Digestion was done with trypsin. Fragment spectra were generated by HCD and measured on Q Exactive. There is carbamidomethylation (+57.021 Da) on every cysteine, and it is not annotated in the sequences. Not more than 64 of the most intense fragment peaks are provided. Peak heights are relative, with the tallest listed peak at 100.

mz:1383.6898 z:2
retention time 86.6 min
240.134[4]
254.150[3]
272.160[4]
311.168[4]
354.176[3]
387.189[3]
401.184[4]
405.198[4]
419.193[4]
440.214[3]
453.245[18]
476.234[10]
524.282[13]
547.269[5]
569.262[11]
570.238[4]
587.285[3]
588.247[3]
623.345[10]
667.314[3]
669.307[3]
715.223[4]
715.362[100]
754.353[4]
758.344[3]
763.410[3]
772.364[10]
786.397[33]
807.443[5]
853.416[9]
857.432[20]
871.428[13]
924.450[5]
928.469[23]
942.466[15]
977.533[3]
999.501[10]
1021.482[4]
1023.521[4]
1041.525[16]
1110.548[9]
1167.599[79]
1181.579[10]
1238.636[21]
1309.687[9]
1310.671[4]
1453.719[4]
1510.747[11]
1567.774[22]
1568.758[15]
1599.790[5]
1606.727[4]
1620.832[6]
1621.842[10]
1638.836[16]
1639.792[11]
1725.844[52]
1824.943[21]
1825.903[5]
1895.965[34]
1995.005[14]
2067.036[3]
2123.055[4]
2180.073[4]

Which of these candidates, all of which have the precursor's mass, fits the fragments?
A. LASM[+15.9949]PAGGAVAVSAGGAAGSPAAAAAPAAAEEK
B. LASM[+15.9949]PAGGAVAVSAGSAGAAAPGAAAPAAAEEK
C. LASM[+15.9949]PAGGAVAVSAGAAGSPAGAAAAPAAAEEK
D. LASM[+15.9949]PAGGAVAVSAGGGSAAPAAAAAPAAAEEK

(D)
b and y ions matched: 27 for A, 23 for B, 25 for C and 29 for D.

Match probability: 99%
Annotation: internal AAP at 240.134 | b3-H2O at 254.150 | b3 at 272.160 | internal PAGGA at 354.176 | y3-H2O at 387.189 | b4-H2O at 401.184 | y3 at 405.198 | b4 at 419.193 | internal PAAAE at 440.214 | internal PAGGAV at 453.245 | y4 at 476.234 | y5 at 547.269 | b6 at 587.285 | y7 at 715.362 | b9-H2O at 754.353 | b9 at 772.364 | y8 at 786.397 | b10-H2O at 853.416 | y9 at 857.432 | b10 at 871.428 | b11-H2O at 924.450 | y10 at 928.469 | b11 at 942.466 | b12-CH4SO at 977.533 | y11 at 999.501 | b12-H2O at 1023.521 | b12 at 1041.525 | b13-H2O at 1110.548 | y13 at 1167.599 | b14-H2O at 1181.579 | y14 at 1238.636 | y15 at 1309.687 | y17 at 1453.719 | y18 at 1510.747 | y19 at 1567.774 | b20 at 1599.790 | y20 at 1638.836 | y21 at 1725.844 | y22 at 1824.943 | y23 at 1895.965 | y24 at 1995.005 | y26 at 2123.055 | y27 at 2180.073